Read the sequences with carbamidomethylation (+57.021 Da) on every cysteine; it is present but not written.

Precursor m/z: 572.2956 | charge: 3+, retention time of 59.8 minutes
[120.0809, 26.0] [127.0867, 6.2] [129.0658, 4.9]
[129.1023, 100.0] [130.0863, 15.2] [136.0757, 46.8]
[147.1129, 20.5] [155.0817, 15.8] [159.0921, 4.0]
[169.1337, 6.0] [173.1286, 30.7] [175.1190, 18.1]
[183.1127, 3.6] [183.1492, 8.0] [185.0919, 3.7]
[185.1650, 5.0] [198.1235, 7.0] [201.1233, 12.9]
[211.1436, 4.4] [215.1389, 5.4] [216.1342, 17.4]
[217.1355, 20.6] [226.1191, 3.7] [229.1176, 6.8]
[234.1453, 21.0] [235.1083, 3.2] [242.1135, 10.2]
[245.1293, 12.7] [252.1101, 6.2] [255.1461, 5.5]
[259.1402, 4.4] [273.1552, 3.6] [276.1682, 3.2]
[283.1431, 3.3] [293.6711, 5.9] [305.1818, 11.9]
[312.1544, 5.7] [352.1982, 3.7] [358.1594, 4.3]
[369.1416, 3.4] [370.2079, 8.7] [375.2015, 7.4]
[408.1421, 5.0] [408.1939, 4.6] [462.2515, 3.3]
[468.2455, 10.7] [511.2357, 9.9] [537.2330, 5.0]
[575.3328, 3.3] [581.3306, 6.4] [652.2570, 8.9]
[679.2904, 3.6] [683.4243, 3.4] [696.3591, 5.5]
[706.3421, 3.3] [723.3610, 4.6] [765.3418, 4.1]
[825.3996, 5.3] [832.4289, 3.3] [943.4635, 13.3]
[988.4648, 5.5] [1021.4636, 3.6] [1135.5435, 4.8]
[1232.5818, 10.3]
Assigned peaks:
120.0809: F immonium
129.1023: y1-18
130.0863: y1-17
136.0757: Y immonium
147.1129: y1
183.1492: a2
211.1436: b2
216.1342: y2-18
234.1453: y2
242.1135: int. PGS
255.1461: int. GSK-18
273.1552: int. GSK
305.1818: y3
358.1594: int. EDL
370.2079: int. PGSK
408.1421: int. YED
408.1939: int. PFY
468.2455: y4
537.2330: int. PFYE
581.3306: y5
652.2570: int. PFYED
696.3591: y6
765.3418: int. PFYEDL
825.3996: y7
988.4648: y8
1232.5818: y10
What it could be:
1. IPGSKPFYEDLYASK | 0.99
PTMs: none
Theoretical neutral mass: 1713.8614 Da
Error: +2.1 ppm
Bond coverage: 10 of 14
Source protein: FecR protein domain-containing protein (TDE_1985, Q73L80)
Location: 638-652
Order not fixed by the main ion series: I1-P2, G3-K5, P6-F7

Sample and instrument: The sample was obtained from Treponema denticola ATCC 35405. Protein digestion was performed with trypsin. Which instrument? Q Exactive.